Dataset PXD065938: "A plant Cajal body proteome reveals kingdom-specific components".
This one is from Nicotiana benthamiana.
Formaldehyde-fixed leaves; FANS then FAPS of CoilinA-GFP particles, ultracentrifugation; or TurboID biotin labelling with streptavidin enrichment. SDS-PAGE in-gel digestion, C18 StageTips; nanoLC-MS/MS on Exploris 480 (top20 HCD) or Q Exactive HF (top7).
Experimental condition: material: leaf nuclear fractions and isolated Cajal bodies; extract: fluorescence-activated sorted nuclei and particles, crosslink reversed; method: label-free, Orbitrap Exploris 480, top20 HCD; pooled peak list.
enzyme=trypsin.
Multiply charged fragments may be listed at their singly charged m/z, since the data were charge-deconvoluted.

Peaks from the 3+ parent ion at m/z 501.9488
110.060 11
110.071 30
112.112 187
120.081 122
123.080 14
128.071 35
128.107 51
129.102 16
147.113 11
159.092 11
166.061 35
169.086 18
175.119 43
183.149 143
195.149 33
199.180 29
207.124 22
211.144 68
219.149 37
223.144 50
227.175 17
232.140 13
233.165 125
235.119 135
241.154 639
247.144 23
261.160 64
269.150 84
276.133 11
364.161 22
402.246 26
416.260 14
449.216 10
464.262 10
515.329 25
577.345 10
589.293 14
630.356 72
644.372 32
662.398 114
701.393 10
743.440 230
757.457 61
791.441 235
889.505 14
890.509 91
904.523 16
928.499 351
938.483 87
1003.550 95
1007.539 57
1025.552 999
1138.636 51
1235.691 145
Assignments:
| m/z | ion |
|---|---|
| 1025.552 | y8 |
| 241.154 | a2 |
| 928.499 | y7 |
| 791.441 | y6 |
| 1235.691 | y10 |
| 183.149 | internal IP-CO |
| 235.119 | internal PH |
| 233.165 | internal FI-CO |
| 120.081 | imm F |
| 662.398 | y5 |
| 269.150 | b2 |
| 211.144 | internal IP |
| 261.160 | internal FI |
| 1007.539 | y8-H2O |
| 1138.636 | y9 |
| 175.119 | y1 |
| 128.071 | a1 |
| 110.071 | imm H |
| 199.180 | internal IL-CO |
| 402.246 | y3 |
| 515.329 | y4 |
| 207.124 | internal PH-CO |
| 364.161 | internal PHE |
| 227.175 | internal IL |
Proposed sequence: [Delta:H(2)C(2)]-EIPLPHEFILNR (fairly high)
Modifications: an acetaldehyde adduct on the N-terminus | Precursor error: +0.0 ppm | Cleavages seen: 9 of 11 | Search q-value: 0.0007 | Protein: Photosystem I P700 chlorophyll a apoprotein A1 (psaA, Q3C1H8) | Location: 233-244 | Observed mass: 1502.825 Da